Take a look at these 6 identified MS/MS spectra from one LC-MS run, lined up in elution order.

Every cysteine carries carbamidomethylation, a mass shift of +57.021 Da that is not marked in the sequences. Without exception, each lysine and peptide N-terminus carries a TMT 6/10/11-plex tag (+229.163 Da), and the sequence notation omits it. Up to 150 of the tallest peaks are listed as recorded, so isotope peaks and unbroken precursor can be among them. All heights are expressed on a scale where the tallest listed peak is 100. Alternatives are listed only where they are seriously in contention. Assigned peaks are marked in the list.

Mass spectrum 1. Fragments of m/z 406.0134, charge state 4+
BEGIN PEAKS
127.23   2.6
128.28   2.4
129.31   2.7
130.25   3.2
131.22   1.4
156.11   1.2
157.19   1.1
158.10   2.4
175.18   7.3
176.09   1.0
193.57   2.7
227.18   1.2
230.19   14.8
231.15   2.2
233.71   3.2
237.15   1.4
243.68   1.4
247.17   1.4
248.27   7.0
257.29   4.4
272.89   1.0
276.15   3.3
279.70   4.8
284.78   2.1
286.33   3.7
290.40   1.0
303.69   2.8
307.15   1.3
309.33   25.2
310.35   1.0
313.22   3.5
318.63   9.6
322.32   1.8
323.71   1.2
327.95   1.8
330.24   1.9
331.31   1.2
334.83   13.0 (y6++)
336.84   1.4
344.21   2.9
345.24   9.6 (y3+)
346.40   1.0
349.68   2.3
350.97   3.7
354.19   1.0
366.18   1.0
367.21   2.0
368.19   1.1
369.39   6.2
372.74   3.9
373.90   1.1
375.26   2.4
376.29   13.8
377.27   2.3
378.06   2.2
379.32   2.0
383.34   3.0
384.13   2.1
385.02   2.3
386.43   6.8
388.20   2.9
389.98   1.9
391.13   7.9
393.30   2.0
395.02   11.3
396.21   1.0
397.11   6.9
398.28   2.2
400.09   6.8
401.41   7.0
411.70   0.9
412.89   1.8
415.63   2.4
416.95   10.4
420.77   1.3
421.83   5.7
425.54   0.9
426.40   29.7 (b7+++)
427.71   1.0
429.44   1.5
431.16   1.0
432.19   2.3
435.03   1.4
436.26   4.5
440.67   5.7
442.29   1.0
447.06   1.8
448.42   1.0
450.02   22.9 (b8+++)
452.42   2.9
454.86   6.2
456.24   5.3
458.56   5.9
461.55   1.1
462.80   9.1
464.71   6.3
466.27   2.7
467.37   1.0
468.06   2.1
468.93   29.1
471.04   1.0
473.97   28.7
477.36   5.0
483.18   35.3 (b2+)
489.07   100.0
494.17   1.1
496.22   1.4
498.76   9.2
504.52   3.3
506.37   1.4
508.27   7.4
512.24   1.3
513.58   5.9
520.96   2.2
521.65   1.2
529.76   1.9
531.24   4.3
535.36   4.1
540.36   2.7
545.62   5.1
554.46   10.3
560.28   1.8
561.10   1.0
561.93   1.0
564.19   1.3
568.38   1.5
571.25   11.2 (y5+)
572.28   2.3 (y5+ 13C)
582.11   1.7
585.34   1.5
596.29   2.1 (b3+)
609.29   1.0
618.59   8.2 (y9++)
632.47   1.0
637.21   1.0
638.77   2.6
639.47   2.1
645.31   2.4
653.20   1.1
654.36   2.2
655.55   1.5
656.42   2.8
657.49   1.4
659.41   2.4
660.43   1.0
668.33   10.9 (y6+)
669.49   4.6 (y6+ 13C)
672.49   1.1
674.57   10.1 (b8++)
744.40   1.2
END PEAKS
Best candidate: RPLKPPEAVR - 99%

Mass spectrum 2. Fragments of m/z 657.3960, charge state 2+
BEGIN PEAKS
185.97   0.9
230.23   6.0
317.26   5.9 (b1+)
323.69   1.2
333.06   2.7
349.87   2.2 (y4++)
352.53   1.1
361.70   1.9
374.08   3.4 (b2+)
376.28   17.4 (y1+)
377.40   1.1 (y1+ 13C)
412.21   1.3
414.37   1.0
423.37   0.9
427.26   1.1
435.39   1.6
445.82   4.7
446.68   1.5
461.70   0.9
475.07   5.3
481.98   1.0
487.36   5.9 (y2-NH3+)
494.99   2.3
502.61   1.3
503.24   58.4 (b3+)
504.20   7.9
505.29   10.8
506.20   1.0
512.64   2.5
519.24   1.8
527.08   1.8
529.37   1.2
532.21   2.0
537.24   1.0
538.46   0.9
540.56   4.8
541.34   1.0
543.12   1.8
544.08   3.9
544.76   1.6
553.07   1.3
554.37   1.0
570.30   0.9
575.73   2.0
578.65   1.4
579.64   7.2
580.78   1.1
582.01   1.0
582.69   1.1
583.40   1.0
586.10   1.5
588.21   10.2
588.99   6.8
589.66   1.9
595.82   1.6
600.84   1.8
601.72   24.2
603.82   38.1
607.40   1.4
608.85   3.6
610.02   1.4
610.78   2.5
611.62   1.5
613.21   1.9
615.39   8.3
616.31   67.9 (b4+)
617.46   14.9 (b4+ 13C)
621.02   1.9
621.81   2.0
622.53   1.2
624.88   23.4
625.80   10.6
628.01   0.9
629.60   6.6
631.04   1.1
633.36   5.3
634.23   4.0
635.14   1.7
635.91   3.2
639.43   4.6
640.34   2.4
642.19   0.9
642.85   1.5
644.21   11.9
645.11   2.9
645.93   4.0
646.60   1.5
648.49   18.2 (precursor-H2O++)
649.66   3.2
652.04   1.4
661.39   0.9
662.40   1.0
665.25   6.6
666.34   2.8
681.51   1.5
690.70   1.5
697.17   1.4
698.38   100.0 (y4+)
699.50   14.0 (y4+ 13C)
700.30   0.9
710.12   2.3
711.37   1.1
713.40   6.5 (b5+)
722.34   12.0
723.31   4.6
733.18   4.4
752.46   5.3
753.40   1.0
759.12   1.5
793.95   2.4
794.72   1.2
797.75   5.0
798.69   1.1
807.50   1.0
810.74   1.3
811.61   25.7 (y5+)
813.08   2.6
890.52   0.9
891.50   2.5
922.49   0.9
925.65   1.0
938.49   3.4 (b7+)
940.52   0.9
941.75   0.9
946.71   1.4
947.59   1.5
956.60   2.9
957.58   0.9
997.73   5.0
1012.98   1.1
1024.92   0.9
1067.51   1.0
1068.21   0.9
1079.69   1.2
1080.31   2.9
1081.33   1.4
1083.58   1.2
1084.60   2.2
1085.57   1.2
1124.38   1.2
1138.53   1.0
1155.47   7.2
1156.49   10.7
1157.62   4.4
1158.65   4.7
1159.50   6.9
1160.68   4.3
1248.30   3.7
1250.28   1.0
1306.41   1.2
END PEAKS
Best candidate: SGELPPQK - 99%

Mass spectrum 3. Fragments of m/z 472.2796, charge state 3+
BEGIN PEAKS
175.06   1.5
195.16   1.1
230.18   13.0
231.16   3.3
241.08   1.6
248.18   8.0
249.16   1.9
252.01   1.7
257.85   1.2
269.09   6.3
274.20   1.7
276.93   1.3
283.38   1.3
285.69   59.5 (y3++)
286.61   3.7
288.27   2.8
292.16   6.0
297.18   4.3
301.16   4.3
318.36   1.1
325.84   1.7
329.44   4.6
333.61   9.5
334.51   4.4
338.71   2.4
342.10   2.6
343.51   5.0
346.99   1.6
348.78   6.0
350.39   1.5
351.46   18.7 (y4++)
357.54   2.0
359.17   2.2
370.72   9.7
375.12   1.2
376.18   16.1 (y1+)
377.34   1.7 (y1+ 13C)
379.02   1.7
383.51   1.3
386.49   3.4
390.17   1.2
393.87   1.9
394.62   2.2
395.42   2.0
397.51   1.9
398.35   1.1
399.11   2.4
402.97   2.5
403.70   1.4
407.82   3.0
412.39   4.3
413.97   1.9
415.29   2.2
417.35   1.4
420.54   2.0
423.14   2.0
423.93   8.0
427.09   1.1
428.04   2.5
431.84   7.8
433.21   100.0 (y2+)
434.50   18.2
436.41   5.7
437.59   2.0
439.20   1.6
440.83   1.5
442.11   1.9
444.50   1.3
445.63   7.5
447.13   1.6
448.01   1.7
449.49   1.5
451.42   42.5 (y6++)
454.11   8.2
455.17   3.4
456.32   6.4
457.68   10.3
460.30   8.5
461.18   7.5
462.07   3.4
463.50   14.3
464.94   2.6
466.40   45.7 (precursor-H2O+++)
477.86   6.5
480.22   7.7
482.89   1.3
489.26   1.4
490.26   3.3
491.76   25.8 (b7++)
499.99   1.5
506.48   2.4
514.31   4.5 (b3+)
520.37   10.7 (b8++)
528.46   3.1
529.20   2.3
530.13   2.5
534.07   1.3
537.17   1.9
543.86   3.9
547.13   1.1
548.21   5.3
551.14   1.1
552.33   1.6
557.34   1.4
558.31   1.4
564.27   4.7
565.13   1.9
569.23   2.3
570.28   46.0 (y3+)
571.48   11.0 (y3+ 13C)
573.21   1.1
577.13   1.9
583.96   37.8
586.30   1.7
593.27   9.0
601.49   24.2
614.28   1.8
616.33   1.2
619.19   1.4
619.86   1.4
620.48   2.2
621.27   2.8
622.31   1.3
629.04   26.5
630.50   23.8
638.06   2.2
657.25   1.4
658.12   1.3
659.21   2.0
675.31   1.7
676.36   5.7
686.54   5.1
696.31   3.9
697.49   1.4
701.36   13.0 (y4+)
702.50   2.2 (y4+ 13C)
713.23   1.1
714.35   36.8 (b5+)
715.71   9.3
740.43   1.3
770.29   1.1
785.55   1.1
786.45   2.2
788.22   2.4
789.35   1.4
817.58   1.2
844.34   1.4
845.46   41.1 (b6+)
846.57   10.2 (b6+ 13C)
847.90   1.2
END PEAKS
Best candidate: VGQSIMHGK - 99%

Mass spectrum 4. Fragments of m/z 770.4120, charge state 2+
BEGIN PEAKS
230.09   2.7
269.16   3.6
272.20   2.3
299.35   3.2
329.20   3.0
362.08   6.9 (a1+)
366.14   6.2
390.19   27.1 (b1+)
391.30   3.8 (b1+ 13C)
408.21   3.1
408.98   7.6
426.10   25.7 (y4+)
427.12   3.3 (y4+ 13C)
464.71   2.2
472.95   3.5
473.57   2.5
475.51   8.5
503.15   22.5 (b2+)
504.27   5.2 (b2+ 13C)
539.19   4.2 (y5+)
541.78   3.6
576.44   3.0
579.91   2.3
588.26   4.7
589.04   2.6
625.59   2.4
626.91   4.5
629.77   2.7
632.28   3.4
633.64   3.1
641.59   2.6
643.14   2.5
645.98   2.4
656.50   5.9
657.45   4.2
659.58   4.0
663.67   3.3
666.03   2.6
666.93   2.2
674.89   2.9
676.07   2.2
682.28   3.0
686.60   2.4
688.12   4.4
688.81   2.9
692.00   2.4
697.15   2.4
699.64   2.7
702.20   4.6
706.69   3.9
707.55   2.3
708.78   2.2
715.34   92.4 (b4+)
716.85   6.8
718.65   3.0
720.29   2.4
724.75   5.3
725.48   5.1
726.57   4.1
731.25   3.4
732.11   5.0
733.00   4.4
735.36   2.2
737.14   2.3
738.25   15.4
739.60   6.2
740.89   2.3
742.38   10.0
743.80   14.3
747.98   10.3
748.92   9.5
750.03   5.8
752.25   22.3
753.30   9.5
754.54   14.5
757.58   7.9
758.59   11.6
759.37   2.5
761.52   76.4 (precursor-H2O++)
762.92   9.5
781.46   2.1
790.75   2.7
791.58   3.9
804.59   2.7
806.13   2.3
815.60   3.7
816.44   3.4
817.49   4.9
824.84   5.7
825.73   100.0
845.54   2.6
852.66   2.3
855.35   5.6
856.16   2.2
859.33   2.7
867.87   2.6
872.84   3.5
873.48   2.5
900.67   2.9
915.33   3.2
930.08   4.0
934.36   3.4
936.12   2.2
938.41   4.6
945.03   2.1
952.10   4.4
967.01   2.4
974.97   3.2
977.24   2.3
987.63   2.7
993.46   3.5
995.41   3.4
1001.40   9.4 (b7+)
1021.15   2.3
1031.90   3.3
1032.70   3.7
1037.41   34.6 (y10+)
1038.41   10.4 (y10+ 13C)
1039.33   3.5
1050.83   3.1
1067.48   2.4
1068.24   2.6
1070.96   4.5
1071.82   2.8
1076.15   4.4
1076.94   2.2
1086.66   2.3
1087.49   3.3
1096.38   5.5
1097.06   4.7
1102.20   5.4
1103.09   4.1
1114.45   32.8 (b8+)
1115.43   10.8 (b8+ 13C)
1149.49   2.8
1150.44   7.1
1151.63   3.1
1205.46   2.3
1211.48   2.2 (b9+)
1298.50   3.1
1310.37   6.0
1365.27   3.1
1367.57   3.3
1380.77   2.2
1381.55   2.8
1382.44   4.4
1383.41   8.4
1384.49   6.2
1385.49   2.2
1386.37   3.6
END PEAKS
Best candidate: CLPDGQTLPPGR - 99%

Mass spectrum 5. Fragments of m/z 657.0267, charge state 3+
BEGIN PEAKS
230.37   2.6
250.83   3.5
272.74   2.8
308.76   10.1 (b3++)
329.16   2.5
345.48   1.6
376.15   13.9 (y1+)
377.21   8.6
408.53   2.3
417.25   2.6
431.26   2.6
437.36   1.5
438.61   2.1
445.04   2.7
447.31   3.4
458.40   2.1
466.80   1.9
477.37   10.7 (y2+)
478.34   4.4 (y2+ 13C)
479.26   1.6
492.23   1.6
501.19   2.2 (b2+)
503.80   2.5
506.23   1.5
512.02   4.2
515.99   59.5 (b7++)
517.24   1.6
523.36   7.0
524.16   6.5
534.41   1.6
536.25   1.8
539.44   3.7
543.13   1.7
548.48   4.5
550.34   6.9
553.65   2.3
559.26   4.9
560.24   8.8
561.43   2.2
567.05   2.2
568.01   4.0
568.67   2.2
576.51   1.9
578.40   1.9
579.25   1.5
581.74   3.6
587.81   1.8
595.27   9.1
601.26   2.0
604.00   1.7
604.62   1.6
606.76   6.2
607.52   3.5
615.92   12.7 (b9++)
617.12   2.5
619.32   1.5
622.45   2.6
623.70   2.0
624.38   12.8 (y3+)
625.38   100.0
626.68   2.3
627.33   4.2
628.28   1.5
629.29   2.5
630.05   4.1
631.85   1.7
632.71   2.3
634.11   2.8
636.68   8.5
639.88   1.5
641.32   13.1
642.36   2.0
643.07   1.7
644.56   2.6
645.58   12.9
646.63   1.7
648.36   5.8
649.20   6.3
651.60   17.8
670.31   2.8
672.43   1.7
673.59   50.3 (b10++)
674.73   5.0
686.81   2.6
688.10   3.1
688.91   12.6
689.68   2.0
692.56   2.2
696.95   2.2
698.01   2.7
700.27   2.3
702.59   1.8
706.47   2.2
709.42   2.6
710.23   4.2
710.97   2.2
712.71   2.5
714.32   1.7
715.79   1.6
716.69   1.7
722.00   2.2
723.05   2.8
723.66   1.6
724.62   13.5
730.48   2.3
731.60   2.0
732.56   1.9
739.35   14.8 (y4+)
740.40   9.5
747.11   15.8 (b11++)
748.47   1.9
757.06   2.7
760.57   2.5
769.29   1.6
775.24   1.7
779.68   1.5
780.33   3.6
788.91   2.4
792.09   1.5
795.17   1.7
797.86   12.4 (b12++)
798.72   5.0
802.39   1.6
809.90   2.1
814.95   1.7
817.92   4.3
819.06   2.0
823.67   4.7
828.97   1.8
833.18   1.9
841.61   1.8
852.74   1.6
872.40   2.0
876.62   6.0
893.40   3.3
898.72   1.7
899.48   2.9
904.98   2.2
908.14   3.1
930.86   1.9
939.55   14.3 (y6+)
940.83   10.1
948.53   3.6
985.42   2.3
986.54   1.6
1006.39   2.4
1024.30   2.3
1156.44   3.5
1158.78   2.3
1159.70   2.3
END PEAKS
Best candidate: RDDISVDSLDFTK - 99%

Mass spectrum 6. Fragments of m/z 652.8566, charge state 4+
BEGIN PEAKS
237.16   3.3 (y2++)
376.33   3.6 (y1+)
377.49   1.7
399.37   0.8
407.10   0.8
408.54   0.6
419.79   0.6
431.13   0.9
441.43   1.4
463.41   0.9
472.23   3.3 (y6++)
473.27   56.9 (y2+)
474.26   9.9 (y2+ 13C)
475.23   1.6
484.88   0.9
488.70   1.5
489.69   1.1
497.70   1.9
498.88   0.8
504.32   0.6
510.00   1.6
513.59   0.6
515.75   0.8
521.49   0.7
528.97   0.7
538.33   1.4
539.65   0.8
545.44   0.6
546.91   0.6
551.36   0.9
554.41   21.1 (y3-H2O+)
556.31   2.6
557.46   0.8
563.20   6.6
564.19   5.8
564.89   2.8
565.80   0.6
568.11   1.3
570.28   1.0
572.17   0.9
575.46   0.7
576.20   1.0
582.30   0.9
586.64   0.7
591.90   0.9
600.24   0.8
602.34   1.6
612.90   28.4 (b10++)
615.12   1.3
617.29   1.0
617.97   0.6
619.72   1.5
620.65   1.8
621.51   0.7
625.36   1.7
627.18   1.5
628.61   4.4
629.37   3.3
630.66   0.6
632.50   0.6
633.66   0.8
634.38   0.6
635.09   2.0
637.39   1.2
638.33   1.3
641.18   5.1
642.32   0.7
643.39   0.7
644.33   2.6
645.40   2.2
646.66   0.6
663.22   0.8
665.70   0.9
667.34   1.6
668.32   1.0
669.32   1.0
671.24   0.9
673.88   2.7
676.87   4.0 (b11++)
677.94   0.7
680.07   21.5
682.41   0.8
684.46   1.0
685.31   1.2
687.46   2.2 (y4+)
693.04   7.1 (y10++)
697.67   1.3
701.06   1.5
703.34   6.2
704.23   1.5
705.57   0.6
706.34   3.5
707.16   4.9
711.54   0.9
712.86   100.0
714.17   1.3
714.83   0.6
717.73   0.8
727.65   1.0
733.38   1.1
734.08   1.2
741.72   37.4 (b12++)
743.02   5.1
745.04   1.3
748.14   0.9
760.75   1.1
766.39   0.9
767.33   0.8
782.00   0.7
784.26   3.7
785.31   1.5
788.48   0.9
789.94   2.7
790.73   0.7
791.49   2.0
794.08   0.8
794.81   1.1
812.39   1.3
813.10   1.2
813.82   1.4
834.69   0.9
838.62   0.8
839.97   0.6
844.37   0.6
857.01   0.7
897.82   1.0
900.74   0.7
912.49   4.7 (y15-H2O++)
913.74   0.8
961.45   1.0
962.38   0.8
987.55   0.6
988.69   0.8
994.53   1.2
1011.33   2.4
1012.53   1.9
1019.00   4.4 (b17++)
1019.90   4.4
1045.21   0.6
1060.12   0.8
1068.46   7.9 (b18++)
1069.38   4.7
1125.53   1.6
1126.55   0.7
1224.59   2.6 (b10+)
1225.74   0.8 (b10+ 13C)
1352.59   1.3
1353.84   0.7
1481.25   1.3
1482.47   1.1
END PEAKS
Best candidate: GFSFVASSLVQEPSQQDVPK - 90%

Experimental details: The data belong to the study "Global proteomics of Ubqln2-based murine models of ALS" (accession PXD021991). The study covers Homo sapiens and Mus musculus. Urea lysis, reduction/alkylation, methanol-chloroform precipitation, LysC/trypsin digestion, TMT10-plex labelling, basic-pH reversed-phase fractionation (12 fractions), nanoLC C18 with SPS-MS3 on an Orbitrap Fusion. Sample conditions: material: hippocampus; tmt channels: Ubqln2 knockout and wild type littermates mixed; method: TMT10-plex SPS-MS3, Orbitrap Fusion; fraction: 2. Peptides were generated by digestion with trypsin. Precursors were fragmented using CID. Expect fragment mass errors of up to 0.5 m/z.